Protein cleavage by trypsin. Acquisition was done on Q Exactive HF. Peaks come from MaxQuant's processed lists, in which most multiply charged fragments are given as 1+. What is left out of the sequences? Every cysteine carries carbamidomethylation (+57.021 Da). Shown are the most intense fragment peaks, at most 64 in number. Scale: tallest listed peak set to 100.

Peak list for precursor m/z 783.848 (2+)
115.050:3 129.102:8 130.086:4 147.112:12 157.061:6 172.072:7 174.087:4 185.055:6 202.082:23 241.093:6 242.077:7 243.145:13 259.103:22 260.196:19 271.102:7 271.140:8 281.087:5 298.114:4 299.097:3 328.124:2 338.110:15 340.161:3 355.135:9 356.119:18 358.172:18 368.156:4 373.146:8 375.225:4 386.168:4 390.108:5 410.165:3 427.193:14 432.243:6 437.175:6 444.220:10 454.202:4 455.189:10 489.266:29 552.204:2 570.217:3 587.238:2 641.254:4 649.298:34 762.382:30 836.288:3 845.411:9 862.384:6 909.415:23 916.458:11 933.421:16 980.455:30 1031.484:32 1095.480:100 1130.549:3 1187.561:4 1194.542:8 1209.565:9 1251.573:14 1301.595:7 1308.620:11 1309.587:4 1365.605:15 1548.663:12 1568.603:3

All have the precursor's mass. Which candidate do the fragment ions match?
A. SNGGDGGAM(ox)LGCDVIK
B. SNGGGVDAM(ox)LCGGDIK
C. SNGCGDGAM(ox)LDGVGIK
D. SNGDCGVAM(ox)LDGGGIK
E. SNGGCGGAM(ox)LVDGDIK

Choice B, SNGGGVDAM(ox)LCGGDIK. Matched ions (b and y): 6 for A, 17 for B, 5 for C, 5 for D and 8 for E.

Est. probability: 99%
Matched peaks:
m/z 147.11: y1
m/z 260.20: y2
m/z 375.23: y3
m/z 432.24: y4
m/z 489.27: y5
m/z 649.30: y6
m/z 762.38: y7
m/z 909.42: y8
m/z 980.46: y9
m/z 1095.48: y10
m/z 1194.54: y11
m/z 1251.57: y12
m/z 1365.61: y14
m/z 202.08: b2
m/z 259.10: b3
m/z 373.15: b5
m/z 587.24: b7
m/z 129.10: y1-H2O
m/z 130.09: y1-NH3
m/z 916.46: y9-CH4SO
m/z 1031.48: y10-CH4SO
m/z 1130.55: y11-CH4SO
m/z 185.06: b2-NH3
m/z 241.09: b3-H2O
m/z 242.08: b3-NH3
m/z 298.11: b4-H2O
m/z 299.10: b4-NH3
m/z 355.14: b5-H2O
m/z 356.12: b5-NH3
m/z 454.20: b6-H2O
m/z 455.19: b6-NH3
m/z 570.22: b7-NH3
m/z 641.25: b8-NH3
m/z 174.09: a2
m/z 115.05: internal GG
m/z 172.07: internal NG
m/z 271.14: internal GGGV
m/z 390.11: internal CGGD